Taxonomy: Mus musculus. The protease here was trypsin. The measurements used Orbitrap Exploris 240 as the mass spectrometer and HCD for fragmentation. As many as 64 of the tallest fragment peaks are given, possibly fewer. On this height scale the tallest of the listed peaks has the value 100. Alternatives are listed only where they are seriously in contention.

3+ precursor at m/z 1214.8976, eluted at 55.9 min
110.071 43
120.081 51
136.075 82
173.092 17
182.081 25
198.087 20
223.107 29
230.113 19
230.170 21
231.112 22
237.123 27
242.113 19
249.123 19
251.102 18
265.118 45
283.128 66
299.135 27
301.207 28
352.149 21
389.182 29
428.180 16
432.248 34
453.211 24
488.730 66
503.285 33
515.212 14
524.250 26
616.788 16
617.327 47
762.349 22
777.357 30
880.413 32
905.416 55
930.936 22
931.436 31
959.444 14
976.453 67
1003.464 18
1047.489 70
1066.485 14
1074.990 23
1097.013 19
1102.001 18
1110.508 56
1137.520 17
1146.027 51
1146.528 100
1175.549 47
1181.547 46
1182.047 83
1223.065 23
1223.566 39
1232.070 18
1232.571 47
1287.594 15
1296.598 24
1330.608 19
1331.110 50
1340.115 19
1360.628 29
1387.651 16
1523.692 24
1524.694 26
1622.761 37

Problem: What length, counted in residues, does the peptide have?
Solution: The peptide has 33 residues.

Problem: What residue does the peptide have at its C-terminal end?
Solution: Residue: tyrosine (Y).

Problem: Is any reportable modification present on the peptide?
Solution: Yes, the peptide carries a TMT 6/10/11-plex tag on the N-terminus and carbamidomethylation on C5.

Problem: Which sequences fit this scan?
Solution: [TMT6plex]-AMANC[Carbamidomethyl]QAAQGQYVHTGSSGAAATQSLFTASYTY
Assignment confidence: very strong

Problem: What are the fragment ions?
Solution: 110.071 imm. H, 120.081 imm. F, 136.075 imm. Y, 173.092 internal AT, 182.081 y1, 223.107 internal SY-CO, 230.113 internal TQ, 230.170 intact tag, 231.112 internal FT-H2O, 249.123 internal FT, 251.102 internal SY, 265.118 y2-H2O, 283.128 y2, 301.207 b1, 352.149 internal SYT, 428.180 y3-H2O, 432.248 b2, 503.285 b3, 515.212 y4-H2O, 617.327 b4, 777.357 b5, 880.413 b14++, 905.416 b6, 930.936 b15++, 931.436 b15++ iso1, 959.444 b16++, 976.453 b7, 1047.489 b8, 1066.485 b19-NH3++, 1074.990 b19++, 1102.001 b20-NH3++, 1110.508 b20++, 1137.520 b21-NH3++, 1146.027 b21++, 1146.528 b21++ iso1, 1175.549 b9, 1181.547 b22++, 1182.047 b22++ iso1, 1223.065 b23-H2O++, 1223.566 b23-NH3++, 1232.070 b23++, 1232.571 b10, 1287.594 b24-NH3++, 1330.608 b25-H2O++, 1331.110 b25-NH3++, 1360.628 b11, 1387.651 b26-NH3++, 1523.692 b12, 1524.694 b12 iso1, 1622.761 b13

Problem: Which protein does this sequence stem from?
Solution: Fructose-bisphosphate aldolase B (Aldob, Q91Y97), residues 332 to 364.

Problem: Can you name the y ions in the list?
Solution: y1 and y2.

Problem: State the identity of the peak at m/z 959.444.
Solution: The peak at m/z 959.444 is the ion b16++, which here means the first 16 residues (AMANCQAAQGQYVHTG), charge 2+.